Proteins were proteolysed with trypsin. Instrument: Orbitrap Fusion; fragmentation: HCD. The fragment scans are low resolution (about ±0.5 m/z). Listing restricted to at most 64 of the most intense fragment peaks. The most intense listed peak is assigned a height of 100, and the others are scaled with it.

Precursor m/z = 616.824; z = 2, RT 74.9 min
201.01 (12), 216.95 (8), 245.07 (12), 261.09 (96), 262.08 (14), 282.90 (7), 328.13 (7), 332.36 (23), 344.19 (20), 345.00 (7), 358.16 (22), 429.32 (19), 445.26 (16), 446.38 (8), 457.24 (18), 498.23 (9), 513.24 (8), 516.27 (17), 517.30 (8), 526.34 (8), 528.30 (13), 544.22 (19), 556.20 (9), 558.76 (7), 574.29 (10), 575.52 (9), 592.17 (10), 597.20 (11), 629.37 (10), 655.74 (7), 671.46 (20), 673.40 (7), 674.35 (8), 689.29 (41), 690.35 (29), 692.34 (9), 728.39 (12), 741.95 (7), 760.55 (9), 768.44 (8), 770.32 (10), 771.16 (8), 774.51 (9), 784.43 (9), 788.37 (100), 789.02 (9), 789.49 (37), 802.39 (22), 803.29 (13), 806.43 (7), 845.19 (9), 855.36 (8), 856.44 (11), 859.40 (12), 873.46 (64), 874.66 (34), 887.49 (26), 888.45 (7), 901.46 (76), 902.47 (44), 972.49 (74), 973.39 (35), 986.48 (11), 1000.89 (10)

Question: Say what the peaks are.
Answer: y2 +LE 261.09; y4 +IA 445.26; y6 +ED 689.29; b3 +VPF 344.19; b4 +I 457.24; b5 +S 544.22; b6 +E 673.40; b7 +D 788.37; b8 +I 901.46; b9 +A 972.49; b5-H2O 526.34; b7-H2O 770.32; a4 429.32; a5 516.27; b8 isotope 902.47; b9 isotope 973.39

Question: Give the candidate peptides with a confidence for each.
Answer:
* VPFISEDIALE (99%)

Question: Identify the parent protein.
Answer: Photosystem I reaction center subunit N, chloroplastic (PSAN, P49107), residues 144 to 154.